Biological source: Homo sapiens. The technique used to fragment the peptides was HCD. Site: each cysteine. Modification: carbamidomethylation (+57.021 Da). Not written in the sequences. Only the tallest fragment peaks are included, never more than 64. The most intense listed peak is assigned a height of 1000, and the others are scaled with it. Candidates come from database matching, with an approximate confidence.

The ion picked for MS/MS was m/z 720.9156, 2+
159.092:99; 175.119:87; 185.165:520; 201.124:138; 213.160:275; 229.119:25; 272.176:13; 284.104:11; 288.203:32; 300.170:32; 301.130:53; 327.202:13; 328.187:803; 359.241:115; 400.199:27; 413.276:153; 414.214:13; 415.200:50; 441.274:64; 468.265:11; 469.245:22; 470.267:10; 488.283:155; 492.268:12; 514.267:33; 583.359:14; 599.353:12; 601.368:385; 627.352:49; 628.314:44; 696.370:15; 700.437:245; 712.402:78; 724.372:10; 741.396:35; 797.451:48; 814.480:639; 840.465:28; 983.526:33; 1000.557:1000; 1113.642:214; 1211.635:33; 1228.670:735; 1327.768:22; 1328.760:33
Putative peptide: LVDIWNVIEALR
Assignment confidence: very high
Not ruled out: none close
Modified residues: none
Molecular formula: C67H109N17O18
Calculated mass: 1439.8136 Da
Mass error: +2.1 ppm
Explained intensity: 97%
Bond coverage: 10 of 11
Protein: Dystrobrevin alpha (DTNA, Q9Y4J8)
Species: Homo sapiens
Order not shown by the fragments: L1-V2
Identified fragments: 159.092 = immonium W; 175.119 = y1; 185.165 = a2; 201.124 = internal DI-CO; 213.160 = b2; 229.119 = internal DI; 272.176 = internal IW-CO; 288.203 = y2; 300.170 = internal IW; 301.130 = internal WN; 327.202 = internal NVI; 328.187 = b3; 359.241 = y3; 400.199 = internal WNV; 413.276 = a4; 414.214 = internal IWN; 415.200 = internal DIW; 441.274 = b4; 488.283 = y4; 492.268 = y8-NH3²⁺; 514.267 = internal VDIW; 583.359 = y5-H2O; 599.353 = a5; 601.368 = y5; 627.352 = b5; 700.437 = y6; 712.402 = precursor-NH3²⁺; 724.372 = b6-NH3; 741.396 = b6; 797.451 = y7-NH3; 814.480 = y7; 840.465 = b7; 983.526 = y8-NH3; 1000.557 = y8; 1113.642 = y9; 1211.635 = y10-NH3; 1228.670 = y10